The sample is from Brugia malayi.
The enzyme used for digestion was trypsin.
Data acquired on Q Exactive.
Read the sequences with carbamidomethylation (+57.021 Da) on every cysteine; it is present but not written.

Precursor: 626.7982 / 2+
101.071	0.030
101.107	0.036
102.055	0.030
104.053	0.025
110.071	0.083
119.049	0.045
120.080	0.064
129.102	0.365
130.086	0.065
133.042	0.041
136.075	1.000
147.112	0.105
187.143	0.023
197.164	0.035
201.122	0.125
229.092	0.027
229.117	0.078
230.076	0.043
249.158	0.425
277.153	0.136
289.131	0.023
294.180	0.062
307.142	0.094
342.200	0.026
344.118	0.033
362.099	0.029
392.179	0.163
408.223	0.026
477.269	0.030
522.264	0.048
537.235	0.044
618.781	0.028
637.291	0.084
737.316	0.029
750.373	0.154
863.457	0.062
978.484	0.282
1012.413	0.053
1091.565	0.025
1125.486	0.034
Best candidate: KLMDDLTECK, probability 0.90
Monoisotopic mass: 1251.5839 Da; Precursor error: -1.6 ppm; Intensity explained: 20%; Backbone bonds with an ion: 3 of 9; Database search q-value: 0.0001; Protein's organism: Brugia malayi; Measured neutral mass: 1251.582 Da
Matched peaks:
101.071	0.030 = none
101.107	0.036 = a1
102.055	0.030 = imm E
104.053	0.025 = imm M
110.071	0.083 = none
119.049	0.045 = none
120.080	0.064 = none
129.102	0.365 = y1-H2O
130.086	0.065 = y1-NH3
133.042	0.041 = imm C(cam)
136.075	1.000 = none
147.112	0.105 = y1
187.143	0.023 = none
197.164	0.035 = none
201.122	0.125 = none
229.092	0.027 = none
229.117	0.078 = none
230.076	0.043 = none
249.158	0.425 = none
277.153	0.136 = none
289.131	0.023 = y2-H2O
294.180	0.062 = none
307.142	0.094 = y2
342.200	0.026 = none
344.118	0.033 = none
362.099	0.029 = none
392.179	0.163 = none
408.223	0.026 = none
477.269	0.030 = none
522.264	0.048 = none
537.235	0.044 = y4
618.781	0.028 = none
637.291	0.084 = none
737.316	0.029 = none
750.373	0.154 = none
863.457	0.062 = none
978.484	0.282 = none
1012.413	0.053 = none
1091.565	0.025 = none
1125.486	0.034 = none